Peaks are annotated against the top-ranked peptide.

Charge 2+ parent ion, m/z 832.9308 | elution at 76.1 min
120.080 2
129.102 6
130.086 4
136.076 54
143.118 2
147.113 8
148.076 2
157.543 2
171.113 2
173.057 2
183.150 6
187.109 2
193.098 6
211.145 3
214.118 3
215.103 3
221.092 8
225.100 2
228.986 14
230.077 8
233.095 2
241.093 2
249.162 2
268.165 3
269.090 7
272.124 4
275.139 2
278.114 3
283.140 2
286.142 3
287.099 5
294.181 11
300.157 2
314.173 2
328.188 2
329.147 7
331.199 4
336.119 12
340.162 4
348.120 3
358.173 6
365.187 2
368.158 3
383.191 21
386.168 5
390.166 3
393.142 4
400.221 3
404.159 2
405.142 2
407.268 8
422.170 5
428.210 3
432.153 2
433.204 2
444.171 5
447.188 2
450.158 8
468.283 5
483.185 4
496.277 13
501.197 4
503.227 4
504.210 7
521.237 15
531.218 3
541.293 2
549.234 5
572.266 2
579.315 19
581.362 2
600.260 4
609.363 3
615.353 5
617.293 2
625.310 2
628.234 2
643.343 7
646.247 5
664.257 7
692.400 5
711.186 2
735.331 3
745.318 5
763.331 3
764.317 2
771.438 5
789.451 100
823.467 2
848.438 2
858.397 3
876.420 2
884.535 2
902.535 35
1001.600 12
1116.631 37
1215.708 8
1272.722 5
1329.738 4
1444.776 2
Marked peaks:
147.113  y1
294.181  y2
407.268  y3
579.315  y5
692.400  y6
789.451  y7
902.535  y8
1001.600  y9
1116.631  y10
1215.708  y11
1272.722  y12
1329.738  y13
1444.776  y14
221.092  b2
336.119  b3
393.142  b4
450.158  b5
549.234  b6
664.257  b7
763.331  b8
876.420  b9
129.102  y1-H2O
130.086  y1-NH3
771.438  y7-H2O
884.535  y8-H2O
432.153  b5-H2O
531.218  b6-H2O
646.247  b7-H2O
745.318  b8-H2O
858.397  b9-H2O
193.098  a2
422.170  a5
521.237  a6
735.331  a8
143.118  internal-IG-CO
171.113  internal-IG
173.057  internal-GD
183.150  internal-LP-CO
187.109  internal-VD-CO
211.145  internal-LP
214.118  internal-GGV
215.103  internal-VD
230.077  internal-GDG
268.165  internal-PIG
272.124  internal-GVD
286.142  internal-IGD
287.099  internal-GDGG
314.173  internal-VDV
328.188  internal-DVL
329.147  internal-DGGV
383.191  internal-PIGD
496.277  internal-PIGDL
643.343  internal-PIGDLF
120.080  immonium F
136.076  immonium Y
Plausible peptides:
1) YGDGGVDVLPIGDLFK, 99%
PTMs: none
Molecular formula: C77H117N17O24
Theoretical neutral mass: 1663.8457 Da
Error: +0.8 ppm
Share of listed intensity explained: 78%
Cleavages seen: 13 of 15
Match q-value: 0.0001

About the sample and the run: Sample details: organism: Metallosphaera javensis; material: whole cells; treatment: none (host monoculture). Cleavage enzyme: trypsin. Instrument = Orbitrap Exploris 480; fragmentation = HCD.